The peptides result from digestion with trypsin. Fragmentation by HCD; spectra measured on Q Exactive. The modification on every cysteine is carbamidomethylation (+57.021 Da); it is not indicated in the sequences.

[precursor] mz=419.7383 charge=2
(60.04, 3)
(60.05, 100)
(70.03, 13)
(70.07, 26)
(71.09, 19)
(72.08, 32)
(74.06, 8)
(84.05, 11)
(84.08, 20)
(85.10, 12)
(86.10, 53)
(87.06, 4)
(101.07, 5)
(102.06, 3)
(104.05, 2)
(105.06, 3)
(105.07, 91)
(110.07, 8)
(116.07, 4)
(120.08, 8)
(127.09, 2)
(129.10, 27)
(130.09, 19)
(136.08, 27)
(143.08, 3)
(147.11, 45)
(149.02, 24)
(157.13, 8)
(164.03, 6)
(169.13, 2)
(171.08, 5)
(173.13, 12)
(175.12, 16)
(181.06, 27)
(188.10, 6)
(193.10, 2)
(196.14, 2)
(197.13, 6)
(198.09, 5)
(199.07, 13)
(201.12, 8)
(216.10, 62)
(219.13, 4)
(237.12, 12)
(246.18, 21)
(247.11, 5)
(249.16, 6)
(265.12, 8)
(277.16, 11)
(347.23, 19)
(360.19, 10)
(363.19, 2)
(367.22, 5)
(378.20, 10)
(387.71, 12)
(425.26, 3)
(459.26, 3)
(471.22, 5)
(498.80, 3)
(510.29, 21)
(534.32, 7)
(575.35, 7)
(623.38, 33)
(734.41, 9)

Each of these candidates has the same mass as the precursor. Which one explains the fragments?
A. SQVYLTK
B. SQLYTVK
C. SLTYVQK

(B)
The b and y ions that match come to 3 for A, 6 for B and 2 for C.

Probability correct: 99%
Ions assigned: 147.11 is y1 +K, 246.18 is y2 +V, 347.23 is y3 +T, 510.29 is y4 +Y, 623.38 is y5 +L, 216.10 is b2 +SQ, 129.10 is y1-18, 130.09 is y1-17, 734.41 is y6-17, 367.22 is y6-18^2, 198.09 is b2-18, 199.07 is b2-17, 60.05 is a1, 188.10 is a2, 173.13 is int TV-28, 201.12 is int TV, 237.12 is int YT-28, 247.11 is int YT-18, 249.16 is int LY-28, 265.12 is int YT, 277.16 is int LY, 360.19 is int LYT-18, 378.20 is int LYT, 72.08 is immonium V, 74.06 is immonium T, 84.05 is immonium Q-17, 84.08 is immonium K-17, 86.10 is immonium L/I, 101.07 is immonium Q, 136.08 is immonium Y